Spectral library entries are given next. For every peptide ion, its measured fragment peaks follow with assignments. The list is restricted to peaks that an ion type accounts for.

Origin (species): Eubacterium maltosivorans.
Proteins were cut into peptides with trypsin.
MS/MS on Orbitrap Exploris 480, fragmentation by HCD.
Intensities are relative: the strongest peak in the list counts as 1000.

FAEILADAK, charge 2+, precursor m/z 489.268
120.0805 ... 1000 <immonium F>
191.1181 ... 316 <a2>
218.1504 ... 230 <y2>
219.1128 ... 290 <b2>
404.2153 ... 139 <y4>
517.2958 ... 318 <y5>
630.3762 ... 179 <y6>
759.4271 ... 229 <y7>
830.4535 ... 217 <y8>
Estimated probability: 0.99

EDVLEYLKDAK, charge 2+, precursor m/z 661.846
129.1018 ... 666 <y1-H2O>
245.0773 ... 1000 <b2>
344.1460 ... 747 <b3>
461.2676 ... 449 <y4>
737.4069 ... 540 <y6>
866.4587 ... 857 <y7>
979.5583 ... 652 <y8>
Estimated probability: 0.99